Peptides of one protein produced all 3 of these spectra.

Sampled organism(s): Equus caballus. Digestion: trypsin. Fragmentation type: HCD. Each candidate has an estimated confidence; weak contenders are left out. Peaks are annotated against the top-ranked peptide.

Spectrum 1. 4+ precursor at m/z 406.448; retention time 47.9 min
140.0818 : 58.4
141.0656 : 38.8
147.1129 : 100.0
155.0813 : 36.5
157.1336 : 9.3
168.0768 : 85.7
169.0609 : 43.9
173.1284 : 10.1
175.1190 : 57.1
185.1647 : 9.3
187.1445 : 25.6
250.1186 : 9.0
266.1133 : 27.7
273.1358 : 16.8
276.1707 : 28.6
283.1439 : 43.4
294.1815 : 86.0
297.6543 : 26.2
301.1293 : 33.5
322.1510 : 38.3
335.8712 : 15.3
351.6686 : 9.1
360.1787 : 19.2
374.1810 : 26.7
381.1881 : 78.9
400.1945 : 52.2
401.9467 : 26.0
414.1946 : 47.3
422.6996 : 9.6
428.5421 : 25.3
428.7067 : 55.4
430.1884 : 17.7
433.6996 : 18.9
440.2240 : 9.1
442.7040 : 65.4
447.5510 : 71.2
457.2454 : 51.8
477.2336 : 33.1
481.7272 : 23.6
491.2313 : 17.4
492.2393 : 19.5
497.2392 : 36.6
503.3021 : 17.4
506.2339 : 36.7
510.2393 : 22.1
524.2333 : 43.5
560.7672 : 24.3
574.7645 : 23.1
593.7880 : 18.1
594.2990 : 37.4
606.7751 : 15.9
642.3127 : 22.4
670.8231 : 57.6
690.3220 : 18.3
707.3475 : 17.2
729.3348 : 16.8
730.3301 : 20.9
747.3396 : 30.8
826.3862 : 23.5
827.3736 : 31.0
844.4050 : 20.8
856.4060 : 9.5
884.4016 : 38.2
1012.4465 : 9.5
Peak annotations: y1 +K 147.1129 | y2 +F 294.1815 | y3 +Y 457.2454 | y4 +H 594.2990 | y4(2+) 297.6543 | y6 +YS 844.4050 | y6(2+) 422.6996 | y9(2+) +ARD 593.7880 | y10(2+) +P 642.3127 | y10(3+) 428.5421 | y11(2+) +G 670.8231 | y11(3+) 447.5510 | y12(4+) +P 360.1787 | b3 +QGP 283.1439 | y2-18 276.1707 | y3-17 440.2240 | y6-18 826.3862 | y6-17 827.3736 | y6-17(2+) 414.1946 | b2-18 168.0768 | b2-17 169.0609 | b3-17 266.1133 | b4-18 322.1510 | b6-17 491.2313 | b8-18(2+) 381.1881 | b10-17 1012.4465 | b10-18(2+) 506.2339 | b11-18(2+) 574.7645 | b13-17(2+) 730.3301 | precursor-18(4+) 401.9467 | int. GP 155.0813 | int. HY-28 273.1358 | int. HY 301.1293 | int. PARDYS 690.3220
Shortlist: {"QGPGPARDYSHYFK": "99%"}

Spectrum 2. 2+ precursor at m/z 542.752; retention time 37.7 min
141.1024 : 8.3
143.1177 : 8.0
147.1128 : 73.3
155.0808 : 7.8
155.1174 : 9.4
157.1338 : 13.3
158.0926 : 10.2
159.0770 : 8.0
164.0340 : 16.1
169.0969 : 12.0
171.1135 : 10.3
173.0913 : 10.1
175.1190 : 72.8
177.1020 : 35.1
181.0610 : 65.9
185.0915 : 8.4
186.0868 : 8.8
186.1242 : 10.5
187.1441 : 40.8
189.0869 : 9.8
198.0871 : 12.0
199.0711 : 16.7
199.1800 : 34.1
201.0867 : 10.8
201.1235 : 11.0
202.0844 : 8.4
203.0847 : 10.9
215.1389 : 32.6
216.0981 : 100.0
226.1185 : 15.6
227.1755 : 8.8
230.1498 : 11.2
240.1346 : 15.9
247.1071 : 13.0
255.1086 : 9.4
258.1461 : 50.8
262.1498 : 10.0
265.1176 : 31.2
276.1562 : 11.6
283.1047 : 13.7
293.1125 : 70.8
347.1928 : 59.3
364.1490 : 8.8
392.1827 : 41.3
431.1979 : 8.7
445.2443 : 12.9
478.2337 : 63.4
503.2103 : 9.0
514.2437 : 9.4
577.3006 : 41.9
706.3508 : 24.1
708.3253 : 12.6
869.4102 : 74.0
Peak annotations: y1 +K 147.1128 | y2 +E 276.1562 | y3 +A 347.1928 | y4 +M 478.2337 | y5 +V 577.3006 | y6 +E 706.3508 | y7 +Y 869.4102 | b2 +SQ 216.0981 | y2-18 258.1461 | b2-18 198.0871 | b2-17 199.0711 | int. AE-28 173.0913 | int. AE 201.0867 | int. MA 203.0847 | int. YE-28 265.1176 | int. YE 293.1125 | int. YEV 392.1827 | int. EVMA 431.1979
Shortlist: {"SQYEVMAEK": "99%"}

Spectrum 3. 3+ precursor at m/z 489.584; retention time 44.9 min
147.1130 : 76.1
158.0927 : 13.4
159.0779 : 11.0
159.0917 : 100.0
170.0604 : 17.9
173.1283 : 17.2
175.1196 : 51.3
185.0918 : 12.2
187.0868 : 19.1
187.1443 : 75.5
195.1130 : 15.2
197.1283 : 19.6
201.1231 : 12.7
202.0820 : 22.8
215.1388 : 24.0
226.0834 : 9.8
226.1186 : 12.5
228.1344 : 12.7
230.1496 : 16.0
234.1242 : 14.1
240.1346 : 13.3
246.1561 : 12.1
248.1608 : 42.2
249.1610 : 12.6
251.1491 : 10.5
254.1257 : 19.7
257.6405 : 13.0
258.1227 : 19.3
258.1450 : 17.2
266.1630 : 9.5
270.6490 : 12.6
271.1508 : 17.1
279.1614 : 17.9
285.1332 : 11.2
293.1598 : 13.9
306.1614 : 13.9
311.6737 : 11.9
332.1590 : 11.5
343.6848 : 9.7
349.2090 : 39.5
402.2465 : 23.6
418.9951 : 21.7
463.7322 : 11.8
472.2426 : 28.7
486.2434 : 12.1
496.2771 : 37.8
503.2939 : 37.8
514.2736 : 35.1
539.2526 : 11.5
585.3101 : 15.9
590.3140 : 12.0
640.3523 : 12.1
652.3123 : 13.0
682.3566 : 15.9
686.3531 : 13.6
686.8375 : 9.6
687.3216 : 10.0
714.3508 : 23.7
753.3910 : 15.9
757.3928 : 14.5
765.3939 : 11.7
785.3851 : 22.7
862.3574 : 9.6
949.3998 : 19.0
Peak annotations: y1 +K 147.1130 | y2 +T 248.1608 | y3 +T 349.2090 | y4 +F 496.2771 | y5 +W 682.3566 | y6 +A 753.3910 | b2 +NR 271.1508 | b4 +KD 514.2736 | b4(2+) 257.6405 | b5 +A 585.3101 | b5(2+) 293.1598 | b6 +E 714.3508 | b7 +A 785.3851 | b8(2+) +W 486.2434 | y2-18 230.1496 | b2-17 254.1257 | b11-17(2+) 652.3123 | a7 757.3928 | int. AW 258.1227 | immonium W 159.0917
Shortlist: {"NRKDAEAWFTTK": "99%"}

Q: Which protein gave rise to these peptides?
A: Keratin, type I cytoskeletal 19 (A0A3Q2L5E0).

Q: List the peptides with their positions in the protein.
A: QGPGPARDYSHYFK (119-132), SQYEVMAEK (254-262), NRKDAEAWFTTK (263-274).

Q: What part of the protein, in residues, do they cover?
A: The coverage comes to 35 of 400 residues, or 9%.